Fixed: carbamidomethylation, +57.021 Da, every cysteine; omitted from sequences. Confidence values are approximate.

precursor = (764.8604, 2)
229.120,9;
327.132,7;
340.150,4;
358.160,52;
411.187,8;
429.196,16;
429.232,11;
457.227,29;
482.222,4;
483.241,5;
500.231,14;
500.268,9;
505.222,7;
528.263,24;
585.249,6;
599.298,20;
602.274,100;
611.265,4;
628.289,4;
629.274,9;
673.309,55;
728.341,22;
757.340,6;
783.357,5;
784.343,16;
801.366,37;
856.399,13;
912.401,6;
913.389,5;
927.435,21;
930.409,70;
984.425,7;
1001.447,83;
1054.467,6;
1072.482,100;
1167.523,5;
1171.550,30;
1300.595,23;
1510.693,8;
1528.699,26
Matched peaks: 340.150: b3-H2O | 358.160: b3 | 429.196: int(EEVA) | 429.232: a4 | 457.227: b4 | 500.268: a5 | 505.222: y4 | 528.263: b5 | 585.249: y5-NH3 | 599.298: b6 | 602.274: y5 | 673.309: y6 | 728.341: b7 | 783.357: y7-H2O | 784.343: y7-NH3 | 801.366: y7 | 856.399: b8 | 912.401: y8-H2O | 913.389: y8-NH3 | 927.435: b9 | 930.409: y8 | 984.425: y9-NH3 | 1001.447: y9 | 1054.467: y10-H2O | 1072.482: y10 | 1171.550: y11 | 1300.595: y12 | 1528.699: precursor
Putative peptide: VEEVAAEQAPNDEK (prob. 0.99)
Elemental formula: C63H101N17O27
Calculated mass: 1527.7053 Da
Precursor mass error: +0.6 ppm
Matched intensity: 91%
Backbone bonds with an ion: 9 of 13
Protein match: Uncharacterized protein YffS (yffS, P76550)
Protein positions: 144-157
Taxon: Escherichia coli
Precursor neutral mass: 1527.706 Da

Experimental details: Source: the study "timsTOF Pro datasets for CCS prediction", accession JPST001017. The sample originates from Escherichia coli. The sample: run type: fraction series; extract: tryptic digest, SCX StageTip fractionation; fraction: SCX fraction 2. Digested with trypsin. The experiment used timsTOF Pro as its mass spectrometer.